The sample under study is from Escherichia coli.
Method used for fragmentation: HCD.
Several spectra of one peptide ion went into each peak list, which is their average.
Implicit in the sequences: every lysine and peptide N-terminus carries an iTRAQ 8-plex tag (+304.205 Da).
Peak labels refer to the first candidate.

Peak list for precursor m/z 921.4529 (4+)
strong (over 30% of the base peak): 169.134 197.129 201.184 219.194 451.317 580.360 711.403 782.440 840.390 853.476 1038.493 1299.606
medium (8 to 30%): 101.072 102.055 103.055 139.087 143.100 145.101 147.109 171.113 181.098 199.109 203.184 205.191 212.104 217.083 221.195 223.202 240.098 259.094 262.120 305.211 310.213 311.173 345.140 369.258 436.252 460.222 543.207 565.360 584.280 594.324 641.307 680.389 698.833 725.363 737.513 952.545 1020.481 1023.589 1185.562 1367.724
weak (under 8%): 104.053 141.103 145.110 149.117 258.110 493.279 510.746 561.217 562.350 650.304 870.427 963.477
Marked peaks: 101.07 [Imm-Q], 102.06 [Imm-E], 104.05 [Imm-M], 169.13 [int. PV-CO], 171.11 [int. AV], 181.10 [int. PT-H2O], 197.13 [int. PV], 199.11 [int. PT], 212.10 [int. NP], 217.08 [int. TD], 240.10 [int. EQ-H2O], 258.11 [int. EQ], 262.12 [int. FN], 305.21 [whole tag], 310.21 [int. PVI], 311.17 [int. NPV], 345.14 [int. SEQ], 436.25 [b1], 451.32 [y1], 460.22 [int. PTFN], 493.28 [b2], 562.35 [y2-H2O], 580.36 [y2], 594.32 [b3], 641.31 [int. PVITDD], 711.40 [y3], 725.36 [b4], 782.44 [y4], 840.39 [b5], 853.48 [y5], 952.55 [y6], 1020.48 [b7-H2O], 1023.59 [y7], 1038.49 [b7], 1185.56 [b8], 1299.61 [b9], 1367.72 [y10]
Assignment: MGTMDPTFNPVITDDSAAFSEQAVAAMEK
Estimated confidence: 99%
Formula: C145[13C]14H252N38[15N]2O53S3
Calculated monoisotopic mass: 3681.7826 Da
Intensity explained: 73%
Backbone bonds with an ion: 16 of 28
From protein: Glucose-1-phosphatase (agp, P19926)
Position in protein: 142-170
Residues whose order the peaks leave open: P6-T7, P10-F19, S20-Q22